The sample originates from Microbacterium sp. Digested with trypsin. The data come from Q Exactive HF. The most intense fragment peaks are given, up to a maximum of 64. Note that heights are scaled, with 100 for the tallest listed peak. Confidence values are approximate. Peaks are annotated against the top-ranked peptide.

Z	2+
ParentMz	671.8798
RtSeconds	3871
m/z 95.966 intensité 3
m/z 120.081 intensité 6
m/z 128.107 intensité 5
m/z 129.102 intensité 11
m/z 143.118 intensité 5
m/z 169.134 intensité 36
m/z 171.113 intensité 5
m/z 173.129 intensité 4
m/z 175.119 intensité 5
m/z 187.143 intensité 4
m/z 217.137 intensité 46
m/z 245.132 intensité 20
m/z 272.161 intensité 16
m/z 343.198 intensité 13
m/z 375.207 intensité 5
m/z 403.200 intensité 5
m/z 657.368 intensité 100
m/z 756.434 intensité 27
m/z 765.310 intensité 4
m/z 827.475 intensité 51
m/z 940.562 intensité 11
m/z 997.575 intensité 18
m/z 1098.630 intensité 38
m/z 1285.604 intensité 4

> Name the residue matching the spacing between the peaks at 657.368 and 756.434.
The observed gap, 99.066, agrees with the residue mass of valine (V), 99.068.

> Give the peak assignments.
143.118  int. GL-CO
171.113  int. GL
175.119  y1
217.137  a2
245.132  b2
272.161  int. TGL
343.198  int. TGLA
375.207  a4
403.200  b4
657.368  y6
756.434  y7
827.475  y8
940.562  y9
997.575  y10
1098.630  y11

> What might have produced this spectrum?
IMTGLAVPTNIGR (99%)

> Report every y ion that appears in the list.
y1, y6, y7, y8, y9, y10 and y11.

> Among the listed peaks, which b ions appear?
b2 and b4.

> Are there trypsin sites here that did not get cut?
The peptide contains none.

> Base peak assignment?
At m/z 657.368 the ion is y6, which denotes the last 6 residues (PTNIGR), charge 1+.